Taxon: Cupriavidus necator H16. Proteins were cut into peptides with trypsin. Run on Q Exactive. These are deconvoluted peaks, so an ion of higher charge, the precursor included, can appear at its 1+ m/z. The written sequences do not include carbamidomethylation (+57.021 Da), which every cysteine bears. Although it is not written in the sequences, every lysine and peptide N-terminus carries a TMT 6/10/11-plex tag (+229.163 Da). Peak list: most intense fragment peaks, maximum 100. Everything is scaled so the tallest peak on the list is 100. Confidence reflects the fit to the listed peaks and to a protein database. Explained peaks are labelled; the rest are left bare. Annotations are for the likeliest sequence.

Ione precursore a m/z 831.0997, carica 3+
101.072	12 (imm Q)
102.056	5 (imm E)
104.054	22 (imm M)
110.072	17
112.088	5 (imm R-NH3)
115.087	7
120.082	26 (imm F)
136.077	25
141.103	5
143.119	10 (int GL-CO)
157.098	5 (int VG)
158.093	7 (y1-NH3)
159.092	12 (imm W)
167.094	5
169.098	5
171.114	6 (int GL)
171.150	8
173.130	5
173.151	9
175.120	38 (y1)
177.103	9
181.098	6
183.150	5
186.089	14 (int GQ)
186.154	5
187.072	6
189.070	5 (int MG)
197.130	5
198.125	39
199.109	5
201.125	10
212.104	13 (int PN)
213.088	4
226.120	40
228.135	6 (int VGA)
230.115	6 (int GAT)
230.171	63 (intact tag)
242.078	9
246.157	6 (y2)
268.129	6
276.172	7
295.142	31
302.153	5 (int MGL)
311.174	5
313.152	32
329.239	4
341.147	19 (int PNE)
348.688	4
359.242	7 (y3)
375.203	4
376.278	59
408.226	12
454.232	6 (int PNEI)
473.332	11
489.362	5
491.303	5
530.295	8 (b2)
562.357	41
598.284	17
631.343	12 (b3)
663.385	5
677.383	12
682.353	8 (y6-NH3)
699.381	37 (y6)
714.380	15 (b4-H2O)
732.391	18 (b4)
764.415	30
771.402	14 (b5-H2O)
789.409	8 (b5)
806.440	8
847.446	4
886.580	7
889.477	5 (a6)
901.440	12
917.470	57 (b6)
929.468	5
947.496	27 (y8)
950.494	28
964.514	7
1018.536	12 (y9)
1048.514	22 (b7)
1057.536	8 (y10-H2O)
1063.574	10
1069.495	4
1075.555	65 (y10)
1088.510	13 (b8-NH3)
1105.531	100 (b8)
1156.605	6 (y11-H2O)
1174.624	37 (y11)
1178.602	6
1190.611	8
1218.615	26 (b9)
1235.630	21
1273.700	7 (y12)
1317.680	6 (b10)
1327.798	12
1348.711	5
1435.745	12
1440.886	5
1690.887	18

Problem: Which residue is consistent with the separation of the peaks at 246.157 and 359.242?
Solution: Observed difference: 113.085. Matching residue: leucine or isoleucine (L/I). Residue mass: 113.084.

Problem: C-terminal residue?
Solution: That is arginine (R).

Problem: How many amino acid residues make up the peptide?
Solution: Residues: 21.

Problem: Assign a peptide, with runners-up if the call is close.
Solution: WNTTGQMGLVVGATFPNEIAR
Chance of being right: 0.90

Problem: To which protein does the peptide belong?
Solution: Orotidine 5'-phosphate decarboxylase (pyrF, Q0K6Y9), residues 177 to 197.